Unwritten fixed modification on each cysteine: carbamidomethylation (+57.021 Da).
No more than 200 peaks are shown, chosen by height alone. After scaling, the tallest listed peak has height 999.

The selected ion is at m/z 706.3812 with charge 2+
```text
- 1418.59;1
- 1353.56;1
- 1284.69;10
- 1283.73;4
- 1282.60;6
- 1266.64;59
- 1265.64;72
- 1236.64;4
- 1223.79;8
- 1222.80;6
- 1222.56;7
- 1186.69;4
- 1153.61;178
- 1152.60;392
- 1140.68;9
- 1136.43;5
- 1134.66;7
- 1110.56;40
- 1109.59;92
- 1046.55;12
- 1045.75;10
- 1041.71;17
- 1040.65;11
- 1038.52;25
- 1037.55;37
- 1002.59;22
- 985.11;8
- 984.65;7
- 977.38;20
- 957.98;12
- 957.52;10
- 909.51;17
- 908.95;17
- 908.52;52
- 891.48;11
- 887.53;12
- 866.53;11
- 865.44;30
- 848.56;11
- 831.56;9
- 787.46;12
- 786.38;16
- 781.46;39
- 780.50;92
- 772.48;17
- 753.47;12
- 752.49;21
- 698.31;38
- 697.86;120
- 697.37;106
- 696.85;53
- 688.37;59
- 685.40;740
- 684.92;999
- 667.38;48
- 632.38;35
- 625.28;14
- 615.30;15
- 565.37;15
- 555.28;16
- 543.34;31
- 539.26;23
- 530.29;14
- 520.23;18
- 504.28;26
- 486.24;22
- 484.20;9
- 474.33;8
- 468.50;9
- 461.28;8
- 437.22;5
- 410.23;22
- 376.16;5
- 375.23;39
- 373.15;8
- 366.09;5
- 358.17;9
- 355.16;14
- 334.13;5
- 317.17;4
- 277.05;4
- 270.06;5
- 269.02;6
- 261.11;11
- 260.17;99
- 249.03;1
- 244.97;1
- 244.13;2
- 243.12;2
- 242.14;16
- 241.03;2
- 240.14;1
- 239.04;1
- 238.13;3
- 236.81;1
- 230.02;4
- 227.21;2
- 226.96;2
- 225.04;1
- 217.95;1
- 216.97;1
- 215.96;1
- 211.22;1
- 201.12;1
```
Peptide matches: {"[+43.0058]-PLREQIQEDLK": "80%"}
Observed mass: 1410.748 Da
Ions assigned: 260.17 y2, 375.23 y3, 376.16 y3 M+1, 410.23 b3, 486.24 y4-H2O, 504.28 y4, 539.26 b4, 632.38 y5, 667.38 b5, 697.37 precursor-H2O++, 752.49 a6, 780.50 b6, 781.46 b6 M+1, 908.52 b7, 1002.59 y8, 1037.55 b8, 1038.52 b8 M+1, 1152.60 b9, 1153.61 b9 M+1, 1265.64 b10, 1266.64 b10 M+1

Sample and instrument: The sample analysed here came from Acidithiobacillus caldus. Sample conditions: material: planktonic cells. Protein cleavage by trypsin. The mass spectrometer was LTQ Orbitrap Elite. MS2 resolution: low (0.5 m/z tolerance).